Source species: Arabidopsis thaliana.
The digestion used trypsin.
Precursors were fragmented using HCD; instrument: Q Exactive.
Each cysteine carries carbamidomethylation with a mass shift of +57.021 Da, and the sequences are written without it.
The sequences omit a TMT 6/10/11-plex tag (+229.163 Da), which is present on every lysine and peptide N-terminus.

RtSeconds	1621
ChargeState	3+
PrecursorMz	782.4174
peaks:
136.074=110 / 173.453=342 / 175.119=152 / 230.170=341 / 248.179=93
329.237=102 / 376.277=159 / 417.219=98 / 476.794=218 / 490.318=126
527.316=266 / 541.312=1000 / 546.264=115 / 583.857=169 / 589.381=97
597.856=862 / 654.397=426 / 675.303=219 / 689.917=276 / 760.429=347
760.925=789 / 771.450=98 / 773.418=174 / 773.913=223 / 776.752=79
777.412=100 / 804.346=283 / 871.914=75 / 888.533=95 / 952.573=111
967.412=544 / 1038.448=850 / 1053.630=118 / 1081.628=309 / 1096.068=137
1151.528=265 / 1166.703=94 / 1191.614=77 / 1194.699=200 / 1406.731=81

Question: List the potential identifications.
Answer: RVPLAGEELIAYEEEQNR
Assignment confidence: almost certain

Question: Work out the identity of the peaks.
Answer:
Imm-Y: 136.07
y(1): 175.12
cleaved tag: 230.17
y(3): 417.22
b(7)^2: 476.79
b(8)^2: 541.31
y(4): 546.26
b(9)^2: 597.86
b(10)^2: 654.40
y(5): 675.30
b(11)^2: 689.92
b(12)^2: 771.45
y(6): 804.35
b(7): 952.57
y(7): 967.41
y(8): 1038.45
a(8): 1053.63
b(8): 1081.63
y(9): 1151.53
a(9): 1166.70
b(9): 1194.70

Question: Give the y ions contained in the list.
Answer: y1, y3, y4, y5, y6, y7, y8 and y9.

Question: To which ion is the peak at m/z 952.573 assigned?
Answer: m/z 952.573 is b(7): the first 7 residues (RVPLAGE), charge 1+.

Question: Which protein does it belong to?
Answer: Cleavage and polyadenylation specificity factor subunit 2 (CPSF100, Q9LKF9), residues 382 to 399 (not unique: other genes encoding it, 2).

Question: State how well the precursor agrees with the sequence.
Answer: The computed m/z is 782.4148; the error is therefore +3.3 ppm.